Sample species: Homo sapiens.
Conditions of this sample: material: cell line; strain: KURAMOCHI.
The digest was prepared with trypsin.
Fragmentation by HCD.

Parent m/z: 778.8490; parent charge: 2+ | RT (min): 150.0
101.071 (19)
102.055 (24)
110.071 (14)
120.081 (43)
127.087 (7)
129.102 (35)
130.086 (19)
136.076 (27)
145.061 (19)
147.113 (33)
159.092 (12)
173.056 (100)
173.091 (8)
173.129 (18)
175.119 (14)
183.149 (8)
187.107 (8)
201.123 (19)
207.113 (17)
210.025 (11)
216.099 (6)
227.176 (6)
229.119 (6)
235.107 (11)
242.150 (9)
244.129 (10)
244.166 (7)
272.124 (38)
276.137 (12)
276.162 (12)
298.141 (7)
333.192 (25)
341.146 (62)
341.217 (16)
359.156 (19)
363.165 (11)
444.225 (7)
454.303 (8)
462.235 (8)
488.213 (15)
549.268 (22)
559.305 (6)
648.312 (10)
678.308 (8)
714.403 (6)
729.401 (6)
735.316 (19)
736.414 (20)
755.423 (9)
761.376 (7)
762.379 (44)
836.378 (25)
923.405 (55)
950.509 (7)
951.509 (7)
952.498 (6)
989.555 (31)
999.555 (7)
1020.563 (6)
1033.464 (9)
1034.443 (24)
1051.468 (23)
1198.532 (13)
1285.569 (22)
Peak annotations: {"147.113": "y1 +K", "333.192": "y2 +W", "462.235": "y3 +E", "549.268": "y4 +S", "678.308": "y5 +E", "836.378": "y7 +TG", "923.405": "y8 +S", "1051.468": "y9 +Q", "1198.532": "y10 +F", "1285.569": "y11 +S", "173.056": "b1 +[Carbamyl]-E", "272.124": "b2 +V", "359.156": "b3 +S", "129.102": "y1-H2O", "130.086": "y1-NH3", "444.225": "y3-H2O", "1033.464": "y9-H2O", "1034.443": "y9-NH3", "341.146": "b3-H2O", "488.213": "b4-H2O", "145.061": "a1", "244.129": "a2", "187.107": "VS internal", "207.113": "SF-CO internal", "216.099": "QS internal", "235.107": "SF internal", "363.165": "SFQ internal", "101.071": "immonium Q", "102.055": "immonium E", "120.081": "immonium F", "159.092": "immonium W"}
Proposed peptide: [Carbamyl]-EVSFQSTGESEWK
Confidence: very high, 99%
Modified residues: carbamylation on the N-terminus | Precursor error: +2.8 ppm | Share of listed intensity explained: 65% | Source protein: Complement component 1 Q subcomponent-binding protein, mitochondrial (C1QBP, Q07021) | Protein's organism: Homo sapiens | Precursor neutral mass: 1555.683 Da